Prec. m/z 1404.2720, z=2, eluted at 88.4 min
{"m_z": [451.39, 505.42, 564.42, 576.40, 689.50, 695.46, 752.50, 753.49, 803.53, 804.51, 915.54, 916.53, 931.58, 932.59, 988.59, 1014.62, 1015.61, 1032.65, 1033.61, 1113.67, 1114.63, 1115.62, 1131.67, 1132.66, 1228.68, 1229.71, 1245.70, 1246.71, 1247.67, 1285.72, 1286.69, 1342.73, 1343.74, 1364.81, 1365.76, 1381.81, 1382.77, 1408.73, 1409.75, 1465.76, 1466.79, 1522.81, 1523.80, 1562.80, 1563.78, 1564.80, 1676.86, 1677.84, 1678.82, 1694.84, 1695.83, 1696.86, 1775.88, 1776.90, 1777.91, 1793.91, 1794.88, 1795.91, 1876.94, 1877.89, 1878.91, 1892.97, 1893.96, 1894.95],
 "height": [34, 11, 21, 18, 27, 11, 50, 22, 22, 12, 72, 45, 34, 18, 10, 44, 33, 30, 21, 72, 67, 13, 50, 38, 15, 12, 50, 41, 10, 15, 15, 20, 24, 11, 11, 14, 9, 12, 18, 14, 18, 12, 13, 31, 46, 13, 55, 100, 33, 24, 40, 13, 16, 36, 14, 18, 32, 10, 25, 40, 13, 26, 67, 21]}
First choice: (tmtpro)-VTALNQTVNYGGGDVVYGMIK(tmtpro) (near certain)
Mods: a TMTpro tag on the N-terminus and a TMTpro tag on K21
Calculated monoisotopic mass: 2806.5184 Da
Share of listed intensity explained: 72%
Bonds covered: 18 of 20
From protein: Serine protease (KY5_1625c, A0A291Q580)
Labelled peaks: 451.39 -> y1 | 505.42 -> b2 | 564.42 -> y2 | 576.40 -> b3 | 689.50 -> b4 | 695.46 -> y3 | 752.50 -> y4 | 753.49 -> y4 iso1 | 803.53 -> b5 | 804.51 -> b5 iso1 | 915.54 -> y5 | 916.53 -> y5 iso1 | 931.58 -> b6 | 932.59 -> b6 iso1 | 1014.62 -> y6 | 1015.61 -> y6 iso1 | 1032.65 -> b7 | 1033.61 -> b7 iso1 | 1113.67 -> y7 | 1131.67 -> b8 | 1132.66 -> b8 iso1 | 1228.68 -> y8 or b9-NH3 | 1245.70 -> b9 | 1246.71 -> b9 iso1 | 1285.72 -> y9 | 1286.69 -> y9 iso1 | 1342.73 -> y10 | 1381.81 -> y11-H2O | 1408.73 -> b10 | 1465.76 -> b11 | 1522.81 -> b12 | 1523.80 -> b12 iso1 | 1562.80 -> y12 | 1676.86 -> y13 | 1677.84 -> b14-NH3 | 1678.82 -> b14-NH3 iso1 | 1694.84 -> b14 | 1775.88 -> y14 | 1776.90 -> b15-NH3 | 1777.91 -> b15-NH3 iso1 | 1793.91 -> b15 | 1876.94 -> y15 | 1892.97 -> b16

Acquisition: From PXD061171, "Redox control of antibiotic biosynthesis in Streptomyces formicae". organism=Streptomyces formicae. Recorded for this sample: material: whole-cell biomass; medium: SFM agar; time: 5 days growth. The digestion used trypsin. MS/MS on Orbitrap Eclipse, fragmentation by CID. Fragment m/z values are accurate only to about 0.5.